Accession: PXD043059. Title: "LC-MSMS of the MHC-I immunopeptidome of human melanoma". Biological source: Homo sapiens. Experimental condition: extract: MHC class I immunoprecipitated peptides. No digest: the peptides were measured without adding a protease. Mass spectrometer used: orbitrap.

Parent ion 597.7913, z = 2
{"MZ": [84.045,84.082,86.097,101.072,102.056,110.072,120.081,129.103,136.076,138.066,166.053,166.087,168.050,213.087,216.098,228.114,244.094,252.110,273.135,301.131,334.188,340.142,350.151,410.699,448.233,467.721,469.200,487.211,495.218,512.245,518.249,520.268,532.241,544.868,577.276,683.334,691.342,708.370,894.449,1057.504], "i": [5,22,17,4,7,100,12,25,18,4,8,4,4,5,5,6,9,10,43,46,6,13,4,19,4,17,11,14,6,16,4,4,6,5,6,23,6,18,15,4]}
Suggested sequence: HYWPVHNEL, 0.99
Modifications: none
Calculated mass: 1193.5618 Da
Precursor mass error: +5.2 ppm
Share of listed intensity explained: 79%
Cleavages seen: 7 of 8
From protein: Mothers against decapentaplegic homolog 4 (SMAD4, Q13485)
Organism: Homo sapiens
Measured neutral mass: 1193.568 Da
Order not shown by the fragments: P4-V5
Identified fragments: 84.045 -> E-H2O immonium, 86.097 -> L/I immonium, 102.056 -> E immonium, 110.072 -> H immonium, 136.076 -> Y immonium, 216.098 -> internal NE-CO, 244.094 -> internal NE, 252.110 -> internal HN, 273.135 -> a(2), 301.131 -> b(2), 334.188 -> internal PVH, 350.151 -> internal YW, 410.699 -> b(6)++, 448.233 -> internal PVHN, 467.721 -> b(7)++, 469.200 -> b(3)-H2O, 487.211 -> b(3), 495.218 -> y(4)-NH3, 512.245 -> y(4), 520.268 -> internal WPVH, 532.241 -> b(8)++, 577.276 -> internal PVHNE, 683.334 -> b(5), 691.342 -> y(6)-NH3, 708.370 -> y(6), 894.449 -> y(7), 1057.504 -> y(8)